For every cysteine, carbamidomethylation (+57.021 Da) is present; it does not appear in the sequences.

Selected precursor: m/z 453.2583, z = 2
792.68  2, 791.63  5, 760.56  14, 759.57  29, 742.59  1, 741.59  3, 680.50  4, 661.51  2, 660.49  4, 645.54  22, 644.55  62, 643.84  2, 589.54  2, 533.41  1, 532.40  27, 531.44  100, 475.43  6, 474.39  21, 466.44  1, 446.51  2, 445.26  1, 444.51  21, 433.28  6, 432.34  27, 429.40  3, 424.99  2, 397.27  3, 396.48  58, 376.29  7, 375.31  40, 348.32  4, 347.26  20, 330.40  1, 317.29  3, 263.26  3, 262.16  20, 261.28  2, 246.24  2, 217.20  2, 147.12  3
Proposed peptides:
#1 GGFLVDAVK [almost certain, 99%]
Modified residues: none | Calculated monoisotopic mass: 904.5018 Da | Matched intensity: 94% | Protein's organism: Selaginella moellendorffii | Residues the ladder does not order: none
Matched peaks: 147.12 (y1), 246.24 (y2), 262.16 (b3), 317.29 (y3), 347.26 (a4), 375.31 (b4), 376.29 (b4 iso1), 396.48 (y7++), 432.34 (y4), 433.28 (y4 iso1), 444.51 (parent-H2O++), 474.39 (b5), 475.43 (b5 iso1), 531.44 (y5), 532.40 (y5 iso1), 589.54 (b6), 644.55 (y6), 645.54 (y6 iso1), 660.49 (b7), 661.51 (b7 iso1), 741.59 (b8-H2O), 742.59 (b8-H2O iso1), 759.57 (b8), 760.56 (b8 iso1), 791.63 (y7), 792.68 (y7 iso1)

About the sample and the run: Source organism: Selaginella moellendorffii. Proteins were digested with trypsin. MS used: Orbitrap Fusion Lumos. Low-resolution MS/MS; allow 0.5 m/z on fragment masses.